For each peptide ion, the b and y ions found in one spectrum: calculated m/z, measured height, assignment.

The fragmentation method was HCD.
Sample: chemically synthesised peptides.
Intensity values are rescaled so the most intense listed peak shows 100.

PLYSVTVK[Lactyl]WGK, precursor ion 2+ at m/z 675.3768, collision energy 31
ion 147.11: 13 [y_1]
ion 204.13: 15 [y_2]
ion 211.14: 100 [b_2]
ion 374.21: 13 [b_3]
ion 390.21: 34 [y_3]
ion 461.24: 16 [b_4]
ion 480.77: 1 [b_8^2]
ion 570.31: 3 [y_9^2]
ion 590.33: 39 [y_4]
ion 626.85: 1 [y_10^2]
ion 661.36: 5 [b_6]
ion 689.40: 11 [y_5]
ion 760.42: 1 [b_7]
ion 790.45: 31 [y_6]
ion 889.51: 16 [y_7]
ion 976.55: 37 [y_8]
ion 1139.61: 50 [y_9]
ion 1252.69: 11 [y_10]

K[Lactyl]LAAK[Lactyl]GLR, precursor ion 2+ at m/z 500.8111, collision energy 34
ion 175.12: 15 [y_1]
ion 288.20: 4 [y_2]
ion 308.69: 1 [y_5^2]
ion 314.21: 7 [b_2]
ion 344.21: 1 [y_6^2]
ion 345.22: 8 [y_3]
ion 385.24: 10 [b_3]
ion 456.28: 1 [b_4]
ion 545.34: 8 [y_4]
ion 616.38: 20 [y_5]
ion 687.41: 100 [y_6]
ion 800.50: 29 [y_7]

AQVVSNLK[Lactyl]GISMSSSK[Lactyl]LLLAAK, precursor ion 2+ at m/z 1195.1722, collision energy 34
ion 147.11: 10 [y_1]
ion 200.10: 100 [b_2]
ion 218.15: 13 [y_2]
ion 289.19: 22 [y_3]
ion 299.17: 78 [b_3]
ion 398.24: 15 [b_4]
ion 402.27: 28 [y_4]
ion 485.27: 9 [b_5]
ion 515.36: 24 [y_5]
ion 599.31: 4 [b_6]
ion 628.44: 15 [y_6]
ion 712.40: 22 [b_7]
ion 828.56: 6 [y_7]
ion 912.51: 6 [b_8]
ion 915.59: 6 [y_8]
ion 969.54: 2 [b_9]
ion 1002.62: 8 [y_9]
ion 1082.62: 3 [b_10]
ion 1089.65: 19 [y_10]
ion 1220.69: 9 [y_11]
ion 1307.72: 45 [y_12]
ion 1420.81: 8 [y_13]
ion 1477.83: 43 [y_14]
ion 1677.95: 19 [y_15]
ion 1791.03: 4 [y_16]
ion 1905.07: 3 [y_17]
ion 1992.10: 6 [y_18]